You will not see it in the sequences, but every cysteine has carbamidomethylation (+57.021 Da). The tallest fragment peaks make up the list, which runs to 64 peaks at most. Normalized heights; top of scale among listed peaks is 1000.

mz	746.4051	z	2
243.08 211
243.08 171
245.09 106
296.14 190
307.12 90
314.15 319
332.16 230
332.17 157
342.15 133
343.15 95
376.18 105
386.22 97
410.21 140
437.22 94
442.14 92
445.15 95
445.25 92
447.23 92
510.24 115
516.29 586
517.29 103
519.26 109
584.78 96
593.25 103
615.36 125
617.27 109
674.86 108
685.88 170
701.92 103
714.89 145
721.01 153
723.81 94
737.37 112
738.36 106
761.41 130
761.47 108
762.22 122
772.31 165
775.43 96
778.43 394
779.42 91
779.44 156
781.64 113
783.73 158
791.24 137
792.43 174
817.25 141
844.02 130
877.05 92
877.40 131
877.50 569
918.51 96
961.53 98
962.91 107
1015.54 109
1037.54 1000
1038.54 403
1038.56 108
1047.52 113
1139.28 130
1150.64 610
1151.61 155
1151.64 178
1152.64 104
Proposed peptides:
1. GQGVICVYVAIGQK (99%)
Modified residues: only the fixed ones | Molecular formula: C66H110N18O19S | Theoretical neutral mass: 1490.7915 Da | Matched intensity: 51% | Backbone bonds with an ion: 8 of 13 | From protein: ATP synthase subunit alpha, chloroplastic (atpA, P30392) | Protein positions: 189-202 | Neutral mass: 1490.796 Da | Order not fixed by the main ion series: G1-G3, Y8-V9, G12-K14
Peak identities: 243.08 -> b3 | 314.15 -> y3-H2O or a4 | 332.16 -> y3 | 342.15 -> b4 | 437.22 -> b5-H2O | 445.15 -> y4 | 516.29 -> y5 | 517.29 -> y5 M+1 | 519.26 -> y9^2 | 615.36 -> y6 or b6 | 737.37 -> precursor-H2O^2 | 761.41 -> y7-NH3 | 778.43 -> y7 | 779.42 -> y7 M+1 | 877.50 -> y8 | 1037.54 -> y9 | 1038.54 -> y9 M+1 | 1047.52 -> b10 | 1150.64 -> y10 | 1151.61 -> y10 M+1

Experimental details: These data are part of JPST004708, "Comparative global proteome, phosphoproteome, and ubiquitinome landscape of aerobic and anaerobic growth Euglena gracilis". Sample organism: Euglena gracilis. Recorded for this sample: strain: NIES-48; material: cells; treatment: anaerobic (sealed, dark, no shaking, 2 days); medium: nitrogen-free modified Cramer-Myers medium pH 3.5; extract: K-epsilon-GG ubiquitin remnant peptide enrichment; method: timsTOF HT, 60 min gradient, DDA. The proteins were cleaved with trypsin. Low-resolution MS/MS; allow 0.5 m/z on fragment masses.